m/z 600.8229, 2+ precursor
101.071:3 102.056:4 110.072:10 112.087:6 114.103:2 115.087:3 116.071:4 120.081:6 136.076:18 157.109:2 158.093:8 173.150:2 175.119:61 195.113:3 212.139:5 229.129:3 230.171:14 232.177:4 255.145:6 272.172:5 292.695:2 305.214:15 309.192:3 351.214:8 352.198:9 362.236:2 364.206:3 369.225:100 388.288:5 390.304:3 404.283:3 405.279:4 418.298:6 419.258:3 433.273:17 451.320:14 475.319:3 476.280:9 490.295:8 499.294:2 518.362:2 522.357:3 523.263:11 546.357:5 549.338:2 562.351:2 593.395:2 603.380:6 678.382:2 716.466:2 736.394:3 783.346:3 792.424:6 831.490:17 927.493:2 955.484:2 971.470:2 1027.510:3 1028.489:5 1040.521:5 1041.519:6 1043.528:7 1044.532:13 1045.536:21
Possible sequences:
1) [+304.2071]-IMEGGYAR, very strong, 99%
Modifications: a TMTpro tag on the N-terminus
Elemental formula: C46[13C]7H86N12[15N]2O15S
Matched intensity: 30%
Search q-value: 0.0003
Precursor neutral mass: 1199.631 Da
Identified fragments:
175.119 y1
523.263 y5
783.346 y7
418.298 b1
549.338 b2
678.382 b3
792.424 b5
955.484 b6
157.109 y1-H2O
158.093 y1-NH3
229.129 y2-NH3
390.304 a1
927.493 a6
102.056 immonium E
112.087 immonium R-NH3
136.076 immonium Y
305.214 tag ion
Probably co-isolated: [+304.2071]-QIGIDPPR/2 at m/z 600.36, with y2 272.172, y3 369.225, b2 546.357, b3 603.380, b4 716.466, b5 831.490

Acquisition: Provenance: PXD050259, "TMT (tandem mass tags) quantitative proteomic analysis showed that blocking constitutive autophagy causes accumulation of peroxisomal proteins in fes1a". Derived from Arabidopsis thaliana. Experimental condition: material: seedlings; medium: MS solid medium. Proteolytic enzyme: trypsin. Fragmentation was carried out by HCD, with Q Exactive HF as the instrument.